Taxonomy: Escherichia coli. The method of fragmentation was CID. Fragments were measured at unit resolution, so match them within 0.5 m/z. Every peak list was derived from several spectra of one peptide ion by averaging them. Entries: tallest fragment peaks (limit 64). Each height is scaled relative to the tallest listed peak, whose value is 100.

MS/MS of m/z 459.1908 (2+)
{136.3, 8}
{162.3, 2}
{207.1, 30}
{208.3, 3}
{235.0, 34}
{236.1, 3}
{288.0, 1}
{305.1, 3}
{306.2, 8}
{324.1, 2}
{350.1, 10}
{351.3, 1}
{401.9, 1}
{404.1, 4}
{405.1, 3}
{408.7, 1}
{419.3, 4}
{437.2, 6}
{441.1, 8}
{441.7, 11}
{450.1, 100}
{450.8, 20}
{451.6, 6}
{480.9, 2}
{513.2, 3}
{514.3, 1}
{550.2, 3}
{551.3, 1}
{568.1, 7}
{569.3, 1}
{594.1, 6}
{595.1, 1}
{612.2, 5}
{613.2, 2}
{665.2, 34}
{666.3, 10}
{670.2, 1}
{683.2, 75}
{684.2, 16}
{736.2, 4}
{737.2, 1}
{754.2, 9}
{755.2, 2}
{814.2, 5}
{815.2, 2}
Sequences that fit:
1. YADMLAM[+15.9949]S | 0.99
Modifications: oxidation on M7
Calculated mass: 916.3670 Da
Explained intensity: 76%
Order not fixed by the main ion series: M7-S8
Identified fragments:
m/z 437.2: y4+
m/z 568.1: y5+
m/z 683.2: y6+
m/z 754.2: y7+
m/z 235.0: b2+
m/z 350.1: b3+
m/z 594.1: b5+
m/z 665.2: b6+
m/z 550.2: y5-H2O+
m/z 736.2: y7-H2O+
m/z 207.1: a2+
m/z 450.1: precursor-H2O++
m/z 351.3: b3+ isotope
m/z 551.3: y5-H2O+ isotope
m/z 595.1: b5+ isotope
m/z 666.3: b6+ isotope
m/z 684.2: y6+ isotope
m/z 737.2: y7-H2O+ isotope
m/z 755.2: y7+ isotope